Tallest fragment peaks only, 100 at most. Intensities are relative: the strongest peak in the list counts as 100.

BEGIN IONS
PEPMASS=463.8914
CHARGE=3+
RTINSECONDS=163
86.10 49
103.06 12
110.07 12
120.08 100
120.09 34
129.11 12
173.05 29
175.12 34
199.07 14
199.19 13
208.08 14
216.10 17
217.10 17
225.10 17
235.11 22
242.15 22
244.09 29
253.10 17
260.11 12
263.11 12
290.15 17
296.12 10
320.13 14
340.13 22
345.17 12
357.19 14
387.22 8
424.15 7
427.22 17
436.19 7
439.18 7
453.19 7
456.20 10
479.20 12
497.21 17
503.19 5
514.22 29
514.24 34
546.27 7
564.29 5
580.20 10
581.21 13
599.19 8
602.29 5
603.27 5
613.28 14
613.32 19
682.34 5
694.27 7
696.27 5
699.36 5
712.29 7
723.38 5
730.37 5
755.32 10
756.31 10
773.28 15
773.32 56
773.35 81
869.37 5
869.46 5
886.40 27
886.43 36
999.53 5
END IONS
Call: FDGALIC(cam)VSHDR
Conf.: almost certain
Alternative assignments: none
PTMs: carbamidomethylation on C7; Molecular formula: C59H92N18O19S; Precursor mass error: +1.2 ppm; Matched intensity: 46%; Cleavages seen: 10 of 11; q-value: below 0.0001; Measured neutral mass: 1388.652 Da
Peak annotations:
| m/z | ion |
|---|---|
| 110.07 | imm(H) |
| 120.08 | a1 |
| 175.12 | y1 |
| 235.11 | a2 |
| 242.15 | int GAL |
| 244.09 | int DGA |
| 263.11 | b2 |
| 290.15 | y2 |
| 320.13 | b3 |
| 340.13 | int SHD |
| 427.22 | y3 |
| 497.21 | y4-17 |
| 514.24 | y4 |
| 564.29 | y10^2 |
| 613.28 | y11-17^2 |
| 613.32 | y5 |
| 755.32 | y6-18 |
| 756.31 | y6-17 |
| 773.32 | y6 |
| 886.43 | y7 |
| 999.53 | y8 |

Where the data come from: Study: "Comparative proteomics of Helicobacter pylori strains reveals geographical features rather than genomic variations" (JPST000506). Sample details: organism: Helicobacter pylori. Proteolysis: trypsin.